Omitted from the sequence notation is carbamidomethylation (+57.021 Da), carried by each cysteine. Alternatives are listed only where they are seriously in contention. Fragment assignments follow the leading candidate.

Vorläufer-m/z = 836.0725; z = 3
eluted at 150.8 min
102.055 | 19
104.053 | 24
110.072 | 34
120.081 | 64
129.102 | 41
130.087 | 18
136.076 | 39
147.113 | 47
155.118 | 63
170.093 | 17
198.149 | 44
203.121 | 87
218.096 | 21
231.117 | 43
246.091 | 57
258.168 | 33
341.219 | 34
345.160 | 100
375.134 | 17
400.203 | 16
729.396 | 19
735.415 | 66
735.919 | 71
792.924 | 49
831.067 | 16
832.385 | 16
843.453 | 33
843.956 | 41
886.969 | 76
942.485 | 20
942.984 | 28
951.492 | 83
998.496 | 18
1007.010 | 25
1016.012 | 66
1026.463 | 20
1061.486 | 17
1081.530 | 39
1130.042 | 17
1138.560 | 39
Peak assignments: {"y(1)": 147.113, "y(13)^2": 735.415, "y(14)^2": 792.924, "y(15)^2": 843.453, "y(16)^2": 886.969, "y(17)^2": 951.492, "y(18)^2": 1016.012, "y(19)^2": 1081.530, "y(20)^2": 1138.560, "b(2)": 231.117, "b(3)": 345.160, "y(1)-H2O": 129.102, "y(1)-NH3": 130.087, "y(17)-H2O^2": 942.485, "y(17)-NH3^2": 942.984, "y(18)-H2O^2": 1007.010, "y(20)-NH3^2": 1130.042, "a(2)": 203.121, "int(MN-CO)": 218.096, "int(MN)": 246.091, "int(NME)": 375.134, "imm(E)": 102.055, "imm(M)": 104.053, "imm(H)": 110.072, "imm(F)": 120.081, "y(13)^2+i": 735.919, "y(15)^2+i": 843.956}
Candidates, best first:
1. VMNMEESTN[Deamidated]GSLAAEFRHLQLK (0.90)
Formula: C106H172N30O36S2 | Precursor mass error: -1.4 ppm | Protein match: Signal transducer and activator of transcription 1-alpha/beta (STAT1, P42224) | Taxon: Homo sapiens | Residues the ladder does not order: V1-M2, G10-L21

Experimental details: Sample from Homo sapiens. Recorded for this sample: method: Q Exactive, LC-MS/MS. Digestion protease: trypsin. Fragmentation was done with HCD.